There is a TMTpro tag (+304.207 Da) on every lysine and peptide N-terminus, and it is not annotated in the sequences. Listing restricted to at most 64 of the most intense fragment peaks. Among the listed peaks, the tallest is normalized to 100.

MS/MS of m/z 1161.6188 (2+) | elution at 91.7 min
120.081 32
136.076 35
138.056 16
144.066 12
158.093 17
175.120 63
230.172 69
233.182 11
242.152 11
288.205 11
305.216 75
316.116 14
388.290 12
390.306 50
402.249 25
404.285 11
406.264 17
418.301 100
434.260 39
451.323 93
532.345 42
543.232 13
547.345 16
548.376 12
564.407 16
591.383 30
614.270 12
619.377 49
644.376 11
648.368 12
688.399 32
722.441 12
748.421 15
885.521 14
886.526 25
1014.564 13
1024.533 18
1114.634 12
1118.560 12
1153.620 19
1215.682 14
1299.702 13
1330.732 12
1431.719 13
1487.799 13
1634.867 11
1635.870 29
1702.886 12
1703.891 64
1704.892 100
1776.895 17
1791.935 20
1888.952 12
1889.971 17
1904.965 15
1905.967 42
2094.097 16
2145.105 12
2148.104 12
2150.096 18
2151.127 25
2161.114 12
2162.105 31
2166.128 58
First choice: EISNFEYLMFLNTIAGR 90%
Mods: only the fixed ones; Intensity explained: 21%; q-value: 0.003; Order not shown by the fragments: S3-N4, F5-E6, Y7-M9, F10-G16
Annotated peaks:
120.081 32 imm(F)
136.076 35 imm(Y)
138.056 16 none
144.066 12 none
158.093 17 y1-NH3
175.120 63 y1
230.172 69 none
233.182 11 none
242.152 11 none
288.205 11 none
305.216 75 cleaved tag
316.116 14 none
388.290 12 none
390.306 50 none
402.249 25 none
404.285 11 none
406.264 17 a1
418.301 100 none
434.260 39 b1
451.323 93 none
532.345 42 none
543.232 13 none
547.345 16 b2
548.376 12 none
564.407 16 none
591.383 30 none
614.270 12 none
619.377 49 none
644.376 11 none
648.368 12 none
688.399 32 none
722.441 12 none
748.421 15 b4
885.521 14 none
886.526 25 none
1014.564 13 none
1024.533 18 b6
1114.634 12 none
1118.560 12 none
1153.620 19 none
1215.682 14 none
1299.702 13 none
1330.732 12 none
1431.719 13 b9
1487.799 13 none
1634.867 11 none
1635.870 29 none
1702.886 12 none
1703.891 64 none
1704.892 100 none
1776.895 17 none
1791.935 20 none
1888.952 12 none
1889.971 17 none
1904.965 15 none
1905.967 42 none
2094.097 16 none
2145.105 12 none
2148.104 12 b16
2150.096 18 none
2151.127 25 none
2161.114 12 none
2162.105 31 none
2166.128 58 none

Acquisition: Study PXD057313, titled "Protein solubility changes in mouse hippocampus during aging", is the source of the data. The sample comes from Mus musculus. Conditions of this sample: run type: fraction series; material: hippocampus; fraction: 15. Proteins were proteolysed with trypsin. Run on Orbitrap Exploris 480, fragmented with HCD.